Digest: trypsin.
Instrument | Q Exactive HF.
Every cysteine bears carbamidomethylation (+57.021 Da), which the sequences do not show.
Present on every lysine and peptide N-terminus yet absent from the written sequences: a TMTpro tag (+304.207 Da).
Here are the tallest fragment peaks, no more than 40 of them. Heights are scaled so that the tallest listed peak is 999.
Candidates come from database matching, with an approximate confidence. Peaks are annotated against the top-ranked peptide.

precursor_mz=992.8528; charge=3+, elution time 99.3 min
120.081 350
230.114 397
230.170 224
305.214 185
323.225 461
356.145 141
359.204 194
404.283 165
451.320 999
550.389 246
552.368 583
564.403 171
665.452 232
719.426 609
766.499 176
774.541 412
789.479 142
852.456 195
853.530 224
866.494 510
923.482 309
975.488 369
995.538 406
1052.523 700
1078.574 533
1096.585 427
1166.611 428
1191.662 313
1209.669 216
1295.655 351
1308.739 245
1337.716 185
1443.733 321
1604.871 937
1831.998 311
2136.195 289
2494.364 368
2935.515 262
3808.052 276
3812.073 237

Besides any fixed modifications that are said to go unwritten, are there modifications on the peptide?
No, none to report.

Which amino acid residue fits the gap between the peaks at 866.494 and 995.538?
Here the gap is 129.044, a match for glutamate (E) with its residue mass of 129.043.

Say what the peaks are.
ion	m/z
y1	451.32
y2	552.37
y3	665.45
y4	766.50
y5	853.53
y9	1337.72
b1	404.28
b4	719.43
b5	866.49
b6	995.54
b7	1096.59
b8	1209.67
b9	1308.74
b7-H2O	1078.57
b8-H2O	1191.66
internal PEE	356.15
immonium F	120.08
intact tag	305.21

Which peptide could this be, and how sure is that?
VESVFETLVEDSPEEESTLTK
How sure: 0.99
Other contenders: none in contention

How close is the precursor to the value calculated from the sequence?
The computed m/z is 992.8526; the error is therefore +0.2 ppm.

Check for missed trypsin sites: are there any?
No, none.

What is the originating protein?
Hypoxia up-regulated protein 1 (Hyou1, Q63617), residues 556 to 576.

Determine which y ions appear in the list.
y1, y2, y3, y4, y5 and y9.